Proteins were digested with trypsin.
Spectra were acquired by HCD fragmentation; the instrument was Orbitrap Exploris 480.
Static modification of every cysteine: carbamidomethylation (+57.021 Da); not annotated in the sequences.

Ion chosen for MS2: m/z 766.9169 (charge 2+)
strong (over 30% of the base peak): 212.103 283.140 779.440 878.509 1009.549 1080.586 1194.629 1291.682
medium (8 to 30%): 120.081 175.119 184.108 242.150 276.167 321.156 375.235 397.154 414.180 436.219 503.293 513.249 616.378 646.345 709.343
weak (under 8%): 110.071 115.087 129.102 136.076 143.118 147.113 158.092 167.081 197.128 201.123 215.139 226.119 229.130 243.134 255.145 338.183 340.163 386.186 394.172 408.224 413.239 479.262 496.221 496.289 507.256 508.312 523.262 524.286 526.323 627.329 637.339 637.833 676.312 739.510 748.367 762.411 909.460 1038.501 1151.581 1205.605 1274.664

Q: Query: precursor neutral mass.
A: 1531.819 Da, i.e. (m/z − 1.00728) × 2.

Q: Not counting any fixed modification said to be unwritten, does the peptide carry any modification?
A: The answer is no.

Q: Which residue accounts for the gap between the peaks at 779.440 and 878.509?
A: The spacing comes out at 99.069. That corresponds to valine (V), residue mass 99.068.

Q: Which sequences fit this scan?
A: AGLPNAMVYLQVTR
Reliability: 0.99

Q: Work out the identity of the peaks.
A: 136.076 is Y immonium, 158.092 is y1-NH3+, 175.119 is y1+, 184.108 is PN-CO internal, 201.123 is VT internal, 212.103 is PN internal, 242.150 is b3+, 276.167 is y2+, 283.140 is PNA internal, 375.235 is y3+, 414.180 is PNAM internal, 436.219 is b5-NH3+, 496.289 is a6+, 503.293 is y4+, 507.256 is b6-NH3+, 513.249 is PNAMV internal, 524.286 is b6+, 616.378 is y5+, 637.339 is y11-H2O++, 637.833 is y11-NH3++, 646.345 is y11++, 676.312 is PNAMVY internal, 762.411 is y6-NH3+, 779.440 is y6+, 878.509 is y7+, 1009.549 is y8+, 1080.586 is y9+, 1194.629 is y10+, 1274.664 is y11-NH3+, 1291.682 is y11+

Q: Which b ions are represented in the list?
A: b3 and b6.